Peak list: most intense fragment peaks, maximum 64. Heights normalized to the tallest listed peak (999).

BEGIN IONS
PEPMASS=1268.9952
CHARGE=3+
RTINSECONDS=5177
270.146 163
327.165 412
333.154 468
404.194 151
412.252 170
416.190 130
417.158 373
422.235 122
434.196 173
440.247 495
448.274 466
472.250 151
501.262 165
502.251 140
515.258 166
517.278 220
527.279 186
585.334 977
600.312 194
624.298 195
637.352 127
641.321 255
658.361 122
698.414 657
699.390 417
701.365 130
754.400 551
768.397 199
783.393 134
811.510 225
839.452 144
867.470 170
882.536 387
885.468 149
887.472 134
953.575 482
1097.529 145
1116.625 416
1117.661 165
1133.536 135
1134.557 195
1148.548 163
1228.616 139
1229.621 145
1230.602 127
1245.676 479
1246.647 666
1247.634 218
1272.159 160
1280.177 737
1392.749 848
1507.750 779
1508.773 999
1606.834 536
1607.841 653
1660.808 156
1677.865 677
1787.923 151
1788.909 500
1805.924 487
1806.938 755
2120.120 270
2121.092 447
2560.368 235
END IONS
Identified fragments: [(448.274, "y4"), (585.334, "y5"), (698.414, "y6"), (811.510, "y7"), (882.536, "y8"), (953.575, "y9"), (1116.625, "y10"), (1245.676, "y11"), (1392.749, "y12"), (1507.750, "y13"), (754.400, "y13^2"), (1606.834, "y14"), (1677.865, "y15"), (839.452, "y15^2"), (1805.924, "y16"), (2120.120, "y19"), (1280.177, "y24^2"), (517.278, "b5"), (1133.536, "b11"), (1246.647, "b12"), (1787.923, "y16-18"), (1788.909, "y16-17"), (600.312, "b6-18"), (699.390, "b7-18"), (885.468, "b9-18"), (1228.616, "b12-18"), (1229.621, "b12-17"), (270.146, "internal-PTA"), (327.165, "internal-PTAG"), (333.154, "internal-FGQ"), (404.194, "internal-AFGQ"), (412.252, "internal-IQAV"), (417.158, "internal-SVDD"), (440.247, "internal-PTAGI"), (527.279, "internal-PTAGIS"), (1607.841, "y14+i"), (1806.938, "y16+i")]
Sequence: LAFGQTVSVDDIPTAGISNIQAVDFEYAALLHSTIK (0.90)
Mods: none | Elemental formula: C172H270N42O55 | Monoisotopic mass: 3803.9622 Da | Cleavages seen: 17 of 35 | Protein's organism: Phaeodactylum tricornutum | Neutral mass: 3803.964 Da | Order taken from the database: L1-Q5, T6-D11, P13-I17, S18-I20, S33-K36

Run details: Sample organism: Phaeodactylum tricornutum. The sample: material: cells. The digesting enzyme was trypsin. These spectra were measured on Q Exactive Plus.